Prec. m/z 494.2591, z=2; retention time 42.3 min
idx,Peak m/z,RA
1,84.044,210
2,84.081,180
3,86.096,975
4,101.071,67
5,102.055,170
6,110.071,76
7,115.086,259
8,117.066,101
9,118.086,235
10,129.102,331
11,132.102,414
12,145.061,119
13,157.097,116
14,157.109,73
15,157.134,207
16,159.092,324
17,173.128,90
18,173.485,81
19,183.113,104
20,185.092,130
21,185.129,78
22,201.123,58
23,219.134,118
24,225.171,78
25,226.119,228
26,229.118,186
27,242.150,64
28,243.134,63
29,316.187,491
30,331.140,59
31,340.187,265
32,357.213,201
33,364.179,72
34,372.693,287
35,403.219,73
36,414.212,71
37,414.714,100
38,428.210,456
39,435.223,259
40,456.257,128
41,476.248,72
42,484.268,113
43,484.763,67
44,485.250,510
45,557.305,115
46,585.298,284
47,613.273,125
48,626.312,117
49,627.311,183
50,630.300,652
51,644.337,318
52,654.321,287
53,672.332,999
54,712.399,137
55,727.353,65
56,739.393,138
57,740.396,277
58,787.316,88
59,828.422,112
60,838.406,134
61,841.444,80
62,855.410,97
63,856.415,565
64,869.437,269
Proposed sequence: RLGEESPSL
Match probability: 99%
Mods: none | Chemical formula: C41H70N12O16 | Calculated monoisotopic mass: 986.5033 Da | Mass error: +0.4 ppm | Explained intensity: 44% | Bonds covered: 5 of 8 | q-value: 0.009 | Taxon: Homo sapiens
Peaks accounted for:
672.332 → b6
86.096 → imm. L/I
856.415 → b8
485.250 → p-H2O 2+
316.187 → y3
132.102 → y1
644.337 → a6
654.321 → b6-H2O
585.298 → b5
84.044 → imm. E-H2O
102.055 → imm. E
838.406 → b8-H2O
456.257 → b4
219.134 → y2
557.305 → a5
828.422 → a8
403.219 → y4
201.123 → y2-H2O
Likely also present: SGWKGNPQL, charge 2, m/z 493.76; its peaks: b2 145.061, b3 331.140, y3 357.213, b6 630.300, b7 727.353, b8 855.410

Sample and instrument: Sample species: Homo sapiens. Recorded for this sample: run type: fraction series; strain: SK-N-MC expressing HLA-A*02:01; material: cells; health: Ewing sarcoma; treatment: interferon gamma; dose: 100 IU/mL; time: 24 h; extract: HLA class I peptides (bb7.2 immunoprecipitation); fraction: 5. Protease digestion: not performed. MS2 spectra: HCD, acquired on Orbitrap Fusion.